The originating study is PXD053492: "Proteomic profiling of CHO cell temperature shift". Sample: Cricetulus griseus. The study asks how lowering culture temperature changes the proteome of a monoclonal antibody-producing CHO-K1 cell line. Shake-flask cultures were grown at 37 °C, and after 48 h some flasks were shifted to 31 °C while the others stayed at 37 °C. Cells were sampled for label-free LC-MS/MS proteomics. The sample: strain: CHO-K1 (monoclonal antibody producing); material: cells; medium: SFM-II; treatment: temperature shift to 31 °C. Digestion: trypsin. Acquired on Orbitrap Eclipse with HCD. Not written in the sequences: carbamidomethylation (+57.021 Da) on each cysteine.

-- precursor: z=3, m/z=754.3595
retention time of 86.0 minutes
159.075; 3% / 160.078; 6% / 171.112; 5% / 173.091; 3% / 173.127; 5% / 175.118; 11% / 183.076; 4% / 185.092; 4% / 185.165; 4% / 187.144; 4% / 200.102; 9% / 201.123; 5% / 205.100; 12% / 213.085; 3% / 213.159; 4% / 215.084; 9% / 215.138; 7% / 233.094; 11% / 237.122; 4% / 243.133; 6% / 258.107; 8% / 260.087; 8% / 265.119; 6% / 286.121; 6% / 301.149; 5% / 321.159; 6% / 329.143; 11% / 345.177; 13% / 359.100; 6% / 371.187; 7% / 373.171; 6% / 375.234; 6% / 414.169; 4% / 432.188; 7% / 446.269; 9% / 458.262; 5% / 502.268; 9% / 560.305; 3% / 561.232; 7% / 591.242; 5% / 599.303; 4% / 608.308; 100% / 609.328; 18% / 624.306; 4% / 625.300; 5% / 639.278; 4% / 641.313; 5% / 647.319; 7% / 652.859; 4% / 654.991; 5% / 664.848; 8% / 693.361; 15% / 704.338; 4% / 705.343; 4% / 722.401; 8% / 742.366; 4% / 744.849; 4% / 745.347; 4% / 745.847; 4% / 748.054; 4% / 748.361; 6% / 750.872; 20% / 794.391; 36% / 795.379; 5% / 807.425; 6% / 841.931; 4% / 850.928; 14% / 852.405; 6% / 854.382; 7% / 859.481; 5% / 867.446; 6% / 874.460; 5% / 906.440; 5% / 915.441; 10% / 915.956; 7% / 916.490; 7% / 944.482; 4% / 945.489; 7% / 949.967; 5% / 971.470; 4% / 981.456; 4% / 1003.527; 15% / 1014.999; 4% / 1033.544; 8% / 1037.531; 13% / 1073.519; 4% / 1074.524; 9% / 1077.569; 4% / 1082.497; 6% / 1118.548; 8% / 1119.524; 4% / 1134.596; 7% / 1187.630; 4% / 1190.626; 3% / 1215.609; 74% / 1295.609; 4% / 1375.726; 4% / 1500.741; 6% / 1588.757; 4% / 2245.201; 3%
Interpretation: MTAQELSN(+0.98)GIPDSGHLYASLR (0.99)
Chemical formula: C96H153N27O34S | Monoisotopic mass: 2260.0794 Da | Precursor error: -10.0 ppm | Share of listed intensity explained: 65% | Bonds covered: 16 of 20 | Order not fixed by the main ion series: M1-T2, A3-Q4, H15-L16, S19-L20
Fragment matches: int AS = 159.08 | int GI = 171.11 | int TA = 173.09 | int LS-CO = 173.13 | y1 = 175.12 | int PD-CO = 185.09 | int AQ = 200.10 | int LS = 201.12 | a2 = 205.10 | int PD = 213.09 | b2-H2O = 215.08 | int EL-CO = 215.14 | b2 = 233.09 | int EL = 243.13 | int QE = 258.11 | int SN(+0.98)G = 260.09 | b3-H2O = 286.12 | int TAQ = 301.15 | int AQE = 329.14 | int LSN(+0.98)G = 373.17 | y3 = 375.23 | b4 = 432.19 | y4 = 446.27 | y9++ = 502.27 | b5 = 561.23 | y11-H2O++ = 599.30 | y11++ = 608.31 | y5 = 609.33 | y12++ = 664.85 | y13++ = 693.36 | y14-NH3++ = 742.37 | prec-H2O+++ = 748.36 | y14++ = 750.87 | y15++ = 794.39 | y16-H2O++ = 841.93 | y16++ = 850.93 | y7 = 859.48 | y17-H2O++ = 906.44 | y17++ = 915.44 | y8 = 916.49 | y9 = 1003.53 | y19++ = 1015.00 | y10 = 1118.55 | y11 = 1215.61 | y14 = 1500.74